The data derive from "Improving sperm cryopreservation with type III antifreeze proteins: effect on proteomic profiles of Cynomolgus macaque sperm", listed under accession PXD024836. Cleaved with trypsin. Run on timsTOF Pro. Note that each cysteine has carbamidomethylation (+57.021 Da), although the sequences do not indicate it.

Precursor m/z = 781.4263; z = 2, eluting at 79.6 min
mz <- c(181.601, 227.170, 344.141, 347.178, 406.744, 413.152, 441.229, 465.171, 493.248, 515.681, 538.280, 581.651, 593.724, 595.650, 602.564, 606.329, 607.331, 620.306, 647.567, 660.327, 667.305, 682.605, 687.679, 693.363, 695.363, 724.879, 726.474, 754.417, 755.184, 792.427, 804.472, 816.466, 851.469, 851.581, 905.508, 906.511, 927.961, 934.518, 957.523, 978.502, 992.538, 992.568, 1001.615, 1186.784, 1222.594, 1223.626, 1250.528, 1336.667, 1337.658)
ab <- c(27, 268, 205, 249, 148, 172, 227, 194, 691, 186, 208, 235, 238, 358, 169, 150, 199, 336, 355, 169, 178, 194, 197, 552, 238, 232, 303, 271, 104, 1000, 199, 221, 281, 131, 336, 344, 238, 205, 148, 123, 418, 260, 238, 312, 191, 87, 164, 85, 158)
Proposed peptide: LLLDDSLVSIFGNR
Confidence: 80%
Other candidates: LLLDDSLVSLFGNR (prob. 20%)
Observed mass: 1560.838 Da
Fragment ions under the best match:
* 227.17 = b2
* 344.14 = int. LDD
* 493.25 = y4
* 606.33 = y5
* 693.36 = y6
* 724.88 = y13 2+
* 792.43 = y7
* 851.47 = b8-H2O
* 905.51 = y8
* 906.51 = y8 iso1
* 992.54 = y9
* 1222.59 = y11